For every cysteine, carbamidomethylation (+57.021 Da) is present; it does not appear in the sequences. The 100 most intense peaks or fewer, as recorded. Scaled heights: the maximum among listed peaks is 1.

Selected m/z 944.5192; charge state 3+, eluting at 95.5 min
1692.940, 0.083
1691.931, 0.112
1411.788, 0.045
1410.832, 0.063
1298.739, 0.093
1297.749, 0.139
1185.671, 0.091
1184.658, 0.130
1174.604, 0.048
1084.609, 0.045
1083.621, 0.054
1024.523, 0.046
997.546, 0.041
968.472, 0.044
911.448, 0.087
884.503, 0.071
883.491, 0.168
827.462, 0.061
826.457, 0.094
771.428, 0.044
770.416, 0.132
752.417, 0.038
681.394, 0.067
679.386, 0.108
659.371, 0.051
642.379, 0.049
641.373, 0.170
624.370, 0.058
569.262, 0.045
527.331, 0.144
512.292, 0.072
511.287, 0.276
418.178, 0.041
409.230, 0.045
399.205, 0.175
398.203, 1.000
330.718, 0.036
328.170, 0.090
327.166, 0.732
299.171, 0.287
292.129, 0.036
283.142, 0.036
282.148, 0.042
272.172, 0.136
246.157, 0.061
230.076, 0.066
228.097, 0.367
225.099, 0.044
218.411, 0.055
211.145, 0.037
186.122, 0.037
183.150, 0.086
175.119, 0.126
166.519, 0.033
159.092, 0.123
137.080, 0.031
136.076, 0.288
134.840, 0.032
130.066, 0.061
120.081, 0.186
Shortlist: {"(ac)-ANVALIGATGMVGSHILTSLLENPAIAR": "almost certain"}
Chemical formula: C124H211N35O38S; Precursor error: -0.6 ppm; Explained intensity: 68%; Organism: Aspergillus fumigatus; Observed mass: 2830.536 Da; Order not fixed by the main ion series: A1-N2, A8-V12, G13-H15, S19-L20, P24-I26
Labelled peaks:
y1: 175.12
internal SH: 225.10
b2: 228.10
y2: 246.16
internal NPA: 283.14
a3: 299.17
b3: 327.17
b3 13C: 328.17
b4: 398.20
b4 13C: 399.21
b5: 511.29
b5 13C: 512.29
y5: 527.33
b6: 624.37
y6: 641.37
y6 13C: 642.38
b7: 681.39
y7: 770.42
y8: 883.49
b11-NH3: 1024.52
y10: 1083.62
y11: 1184.66
y11 13C: 1185.67
y12: 1297.75
y13: 1410.83
y16: 1691.93
y16 13C: 1692.94

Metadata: In terms of species, the sample is from Aspergillus fumigatus CEA10. Sample conditions: strain: CEA10; extract: SDS buffer extract. Protein digestion was performed with trypsin. Measured on Q Exactive HF.